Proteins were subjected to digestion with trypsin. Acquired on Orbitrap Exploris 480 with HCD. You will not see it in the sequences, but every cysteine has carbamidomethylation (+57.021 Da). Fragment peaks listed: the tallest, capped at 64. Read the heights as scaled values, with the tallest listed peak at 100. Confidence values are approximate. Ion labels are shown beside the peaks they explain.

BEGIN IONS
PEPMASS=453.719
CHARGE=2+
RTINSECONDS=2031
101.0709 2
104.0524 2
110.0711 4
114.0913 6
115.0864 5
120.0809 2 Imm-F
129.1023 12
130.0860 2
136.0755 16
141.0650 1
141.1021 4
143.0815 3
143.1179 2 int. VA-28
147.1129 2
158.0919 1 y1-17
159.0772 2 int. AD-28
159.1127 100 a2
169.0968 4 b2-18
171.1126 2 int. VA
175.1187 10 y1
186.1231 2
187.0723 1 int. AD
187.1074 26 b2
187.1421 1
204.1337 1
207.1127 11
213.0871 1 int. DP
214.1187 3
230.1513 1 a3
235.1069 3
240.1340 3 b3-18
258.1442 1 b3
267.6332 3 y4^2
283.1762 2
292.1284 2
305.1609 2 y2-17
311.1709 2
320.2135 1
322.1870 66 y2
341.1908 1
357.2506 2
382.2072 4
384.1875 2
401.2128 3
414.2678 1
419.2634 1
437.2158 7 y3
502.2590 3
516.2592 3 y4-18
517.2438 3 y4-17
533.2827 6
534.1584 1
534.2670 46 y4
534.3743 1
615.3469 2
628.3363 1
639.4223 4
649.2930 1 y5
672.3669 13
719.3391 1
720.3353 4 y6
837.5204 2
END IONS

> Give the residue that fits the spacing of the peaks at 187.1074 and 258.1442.
The two peaks differ by 71.0368; this matches alanine (A), residue mass 71.0371.

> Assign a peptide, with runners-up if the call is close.
SVADPN[Deamidated]FR, 99%

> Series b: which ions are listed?
b2 and b3.

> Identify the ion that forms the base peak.
The peak at m/z 159.1127 is a2: the first 2 residues (SV), charge 1+, minus CO.